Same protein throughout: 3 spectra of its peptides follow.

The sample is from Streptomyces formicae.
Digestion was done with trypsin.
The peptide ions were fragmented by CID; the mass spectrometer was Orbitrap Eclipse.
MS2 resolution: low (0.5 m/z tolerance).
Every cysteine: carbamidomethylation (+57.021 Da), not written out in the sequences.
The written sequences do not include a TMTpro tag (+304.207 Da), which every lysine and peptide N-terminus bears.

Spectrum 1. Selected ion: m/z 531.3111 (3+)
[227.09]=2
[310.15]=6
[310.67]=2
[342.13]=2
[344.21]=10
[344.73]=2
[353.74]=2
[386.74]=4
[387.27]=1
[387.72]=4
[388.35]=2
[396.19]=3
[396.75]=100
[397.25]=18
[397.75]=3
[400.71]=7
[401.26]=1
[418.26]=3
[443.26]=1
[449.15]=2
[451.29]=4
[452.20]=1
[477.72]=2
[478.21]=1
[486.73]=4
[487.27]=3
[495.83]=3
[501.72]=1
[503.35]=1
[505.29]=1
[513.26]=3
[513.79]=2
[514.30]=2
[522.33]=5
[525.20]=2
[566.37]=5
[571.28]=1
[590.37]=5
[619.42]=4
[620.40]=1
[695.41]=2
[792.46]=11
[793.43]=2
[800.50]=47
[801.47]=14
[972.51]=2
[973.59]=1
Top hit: DLGPLPEDK [0.99]
Fragment assignments:
[227.09]=2 "none"
[310.15]=6 "none"
[310.67]=2 "none"
[342.13]=2 "none"
[344.21]=10 "b_4++"
[344.73]=2 "none"
[353.74]=2 "none"
[386.74]=4 "none"
[387.27]=1 "none"
[387.72]=4 "y_4-H2O++"
[388.35]=2 "none"
[396.19]=3 "none"
[396.75]=100 "y_4++"
[397.25]=18 "none"
[397.75]=3 "none"
[400.71]=7 "b_5++"
[401.26]=1 "none"
[418.26]=3 "none"
[443.26]=1 "none"
[449.15]=2 "none"
[451.29]=4 "y_1+"
[452.20]=1 "y_1+ isotope"
[477.72]=2 "none"
[478.21]=1 "none"
[486.73]=4 "none"
[487.27]=3 "none"
[495.83]=3 "none"
[501.72]=1 "none"
[503.35]=1 "none"
[505.29]=1 "none"
[513.26]=3 "none"
[513.79]=2 "none"
[514.30]=2 "none"
[522.33]=5 "none"
[525.20]=2 "none"
[566.37]=5 "y_2+"
[571.28]=1 "none"
[590.37]=5 "b_3+"
[619.42]=4 "none"
[620.40]=1 "none"
[695.41]=2 "none"
[792.46]=11 "y_4+"
[793.43]=2 "y_4+ isotope"
[800.50]=47 "b_5+"
[801.47]=14 "b_5+ isotope"
[972.51]=2 "none"
[973.59]=1 "none"

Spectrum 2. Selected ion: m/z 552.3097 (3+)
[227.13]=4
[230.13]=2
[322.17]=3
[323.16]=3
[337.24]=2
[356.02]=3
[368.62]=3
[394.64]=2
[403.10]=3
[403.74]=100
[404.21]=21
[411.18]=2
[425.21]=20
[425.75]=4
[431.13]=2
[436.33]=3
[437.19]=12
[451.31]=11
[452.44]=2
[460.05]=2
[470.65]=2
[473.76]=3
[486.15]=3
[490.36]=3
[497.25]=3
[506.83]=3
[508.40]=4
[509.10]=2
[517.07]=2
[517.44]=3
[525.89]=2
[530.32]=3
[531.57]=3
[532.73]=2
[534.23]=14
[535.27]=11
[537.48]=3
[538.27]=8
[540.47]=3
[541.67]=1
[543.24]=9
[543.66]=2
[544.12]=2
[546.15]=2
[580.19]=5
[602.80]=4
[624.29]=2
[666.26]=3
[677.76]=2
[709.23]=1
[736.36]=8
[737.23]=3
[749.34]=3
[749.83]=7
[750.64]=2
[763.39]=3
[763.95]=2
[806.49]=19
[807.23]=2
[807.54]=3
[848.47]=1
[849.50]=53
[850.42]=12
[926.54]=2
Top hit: SSQEIPEEK [0.99]
Fragment assignments:
[227.13]=4 "none"
[230.13]=2 "none"
[322.17]=3 "none"
[323.16]=3 "none"
[337.24]=2 "none"
[356.02]=3 "none"
[368.62]=3 "none"
[394.64]=2 "none"
[403.10]=3 "none"
[403.74]=100 "y_4++"
[404.21]=21 "none"
[411.18]=2 "none"
[425.21]=20 "b_5++"
[425.75]=4 "none"
[431.13]=2 "none"
[436.33]=3 "none"
[437.19]=12 "none"
[451.31]=11 "y_1+ or a_2+"
[452.44]=2 "none"
[460.05]=2 "none"
[470.65]=2 "none"
[473.76]=3 "b_6++"
[486.15]=3 "none"
[490.36]=3 "none"
[497.25]=3 "none"
[506.83]=3 "none"
[508.40]=4 "none"
[509.10]=2 "none"
[517.07]=2 "none"
[517.44]=3 "none"
[525.89]=2 "none"
[530.32]=3 "none"
[531.57]=3 "none"
[532.73]=2 "none"
[534.23]=14 "none"
[535.27]=11 "none"
[537.48]=3 "none"
[538.27]=8 "b_7++"
[540.47]=3 "none"
[541.67]=1 "none"
[543.24]=9 "none"
[543.66]=2 "none"
[544.12]=2 "none"
[546.15]=2 "none"
[580.19]=5 "none"
[602.80]=4 "b_8++"
[624.29]=2 "none"
[666.26]=3 "none"
[677.76]=2 "none"
[709.23]=1 "none"
[736.36]=8 "b_4+"
[737.23]=3 "b_4+ isotope"
[749.34]=3 "none"
[749.83]=7 "none"
[750.64]=2 "none"
[763.39]=3 "none"
[763.95]=2 "none"
[806.49]=19 "y_4+"
[807.23]=2 "none"
[807.54]=3 "none"
[848.47]=1 "none"
[849.50]=53 "b_5+"
[850.42]=12 "b_5+ isotope"
[926.54]=2 "none"

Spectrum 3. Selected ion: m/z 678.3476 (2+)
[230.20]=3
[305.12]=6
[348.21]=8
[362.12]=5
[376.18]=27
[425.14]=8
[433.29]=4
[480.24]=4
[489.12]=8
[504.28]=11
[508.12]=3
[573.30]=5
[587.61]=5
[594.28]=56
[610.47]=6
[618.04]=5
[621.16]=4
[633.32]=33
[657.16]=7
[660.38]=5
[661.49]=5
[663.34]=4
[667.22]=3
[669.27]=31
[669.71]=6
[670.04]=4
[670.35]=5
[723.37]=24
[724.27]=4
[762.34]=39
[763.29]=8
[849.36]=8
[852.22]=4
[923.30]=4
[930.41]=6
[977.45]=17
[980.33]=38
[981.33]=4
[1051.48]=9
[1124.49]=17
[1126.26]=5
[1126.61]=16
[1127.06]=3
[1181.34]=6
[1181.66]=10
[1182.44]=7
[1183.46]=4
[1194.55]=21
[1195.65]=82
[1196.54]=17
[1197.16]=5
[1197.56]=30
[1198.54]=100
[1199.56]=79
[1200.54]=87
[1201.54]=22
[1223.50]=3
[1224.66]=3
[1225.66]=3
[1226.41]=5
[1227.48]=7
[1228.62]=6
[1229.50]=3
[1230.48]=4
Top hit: AGAEESQFGR [0.99]
Fragment assignments:
[230.20]=3 "none"
[305.12]=6 "none"
[348.21]=8 "a_1+"
[362.12]=5 "none"
[376.18]=27 "b_1+"
[425.14]=8 "none"
[433.29]=4 "b_2+"
[480.24]=4 "none"
[489.12]=8 "none"
[504.28]=11 "b_3+"
[508.12]=3 "none"
[573.30]=5 "none"
[587.61]=5 "none"
[594.28]=56 "y_5+"
[610.47]=6 "none"
[618.04]=5 "none"
[621.16]=4 "none"
[633.32]=33 "b_4+"
[657.16]=7 "none"
[660.38]=5 "none"
[661.49]=5 "none"
[663.34]=4 "none"
[667.22]=3 "none"
[669.27]=31 "parent-H2O++"
[669.71]=6 "none"
[670.04]=4 "none"
[670.35]=5 "none"
[723.37]=24 "y_6+"
[724.27]=4 "y_6+ isotope"
[762.34]=39 "b_5+"
[763.29]=8 "b_5+ isotope"
[849.36]=8 "b_6+"
[852.22]=4 "none"
[923.30]=4 "y_8+"
[930.41]=6 "none"
[977.45]=17 "b_7+"
[980.33]=38 "y_9+"
[981.33]=4 "y_9+ isotope"
[1051.48]=9 "none"
[1124.49]=17 "b_8+"
[1126.26]=5 "none"
[1126.61]=16 "none"
[1127.06]=3 "none"
[1181.34]=6 "none"
[1181.66]=10 "b_9+"
[1182.44]=7 "none"
[1183.46]=4 "none"
[1194.55]=21 "none"
[1195.65]=82 "none"
[1196.54]=17 "none"
[1197.16]=5 "none"
[1197.56]=30 "none"
[1198.54]=100 "none"
[1199.56]=79 "none"
[1200.54]=87 "none"
[1201.54]=22 "none"
[1223.50]=3 "none"
[1224.66]=3 "none"
[1225.66]=3 "none"
[1226.41]=5 "none"
[1227.48]=7 "none"
[1228.62]=6 "none"
[1229.50]=3 "none"
[1230.48]=4 "none"

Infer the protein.
Cytochrome bc1 complex Rieske iron-sulfur subunit (KY5_2134c, A0A291Q6B9).

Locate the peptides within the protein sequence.
SSQEIPEEK (2-10), AGAEESQFGR (151-160), DLGPLPEDK (185-193).

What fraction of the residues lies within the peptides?
8% of the protein: 28 of 352 residues.